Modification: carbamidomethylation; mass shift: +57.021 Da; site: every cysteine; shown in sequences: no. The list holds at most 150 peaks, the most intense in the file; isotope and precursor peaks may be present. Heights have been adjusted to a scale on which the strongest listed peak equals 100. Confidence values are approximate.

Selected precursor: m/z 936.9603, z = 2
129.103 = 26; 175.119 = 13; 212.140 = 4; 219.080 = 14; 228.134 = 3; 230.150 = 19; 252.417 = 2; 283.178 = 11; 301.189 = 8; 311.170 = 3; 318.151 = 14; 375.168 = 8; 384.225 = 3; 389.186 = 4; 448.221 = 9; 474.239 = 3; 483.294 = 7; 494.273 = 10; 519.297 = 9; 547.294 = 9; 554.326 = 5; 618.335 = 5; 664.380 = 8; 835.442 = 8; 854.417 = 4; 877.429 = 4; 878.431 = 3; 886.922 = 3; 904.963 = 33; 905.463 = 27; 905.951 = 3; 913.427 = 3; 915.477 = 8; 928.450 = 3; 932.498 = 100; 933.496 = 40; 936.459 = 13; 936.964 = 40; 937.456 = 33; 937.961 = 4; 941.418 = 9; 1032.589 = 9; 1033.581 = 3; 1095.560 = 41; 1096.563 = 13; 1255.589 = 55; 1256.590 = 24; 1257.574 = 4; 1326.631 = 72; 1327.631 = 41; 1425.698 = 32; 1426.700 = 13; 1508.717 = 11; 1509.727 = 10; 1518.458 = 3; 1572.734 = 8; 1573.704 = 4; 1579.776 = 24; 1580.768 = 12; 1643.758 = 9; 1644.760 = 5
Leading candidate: TKAM(ox)VACYPGNGLGYVR (confidence 99%)
Modified residues: oxidation on M4
Calculated mass: 1871.9022 Da
Error: +2.0 ppm
Matched intensity: 84%
Cleavages seen: 11 of 16
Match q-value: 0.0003
Source protein: Prolyl hydroxylase EGLN2 (EGLN2, Q96KS0)
Position in protein: 280-296
Neutral mass: 1871.906 Da
Stretches of unproven order: T1-K2, G10-N11, G12-L13, G14-V16
Marked peaks:
ion	m/z
y1	175.119
y4	494.273
y6	664.380
y8	835.442
y9	932.498
y10	1095.560
y11	1255.589
y12	1326.631
y13	1425.698
y14	1572.734
y15	1643.758
b2	230.150
b3	301.189
b4	448.221
b5	547.294
b6	618.335
b8	941.418
y9-NH3	915.477
y15-CH4SO	1579.776
b2-H2O	212.140
b3-H2O	283.178
b4-CH4SO	384.225
b5-CH4SO	483.294
b8-CH4SO	877.429
a5	519.297
a8	913.427
parent-CH4SO^2+	904.963
parent-NH3^2+	928.450
parent^2+	936.964
int. AM(ox)	219.080
int. GLG	228.134
int. AM(ox)V	318.151
int. AM(ox)VA	389.186
b8-CH4SO iso1	878.431
parent-CH4SO^2+ iso1	905.463
y9 iso1	933.496
y10 iso1	1096.563
y11 iso1	1256.590
y12 iso1	1327.631
y13 iso1	1426.700
y15-CH4SO iso1	1580.768
y15 iso1	1644.760

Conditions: The sample derives from Homo sapiens. The study seeks substrates of the prolyl hydroxylase EglN2 in triple negative breast cancer by trapping enzyme-substrate complexes with DMOG (plus hypoxia) treatment. GST-control or GST-EglN2 pull-downs from HIF-1α-depleted breast cancer cells, under normoxia or hypoxia + DMOG, were analysed by LC-MS/MS to find binding partners. Conditions of this sample: material: cell lysate GST pull-down; extract: GST affinity purification, tryptic peptides. Protease for the digest: trypsin. These are HCD spectra acquired on Q Exactive.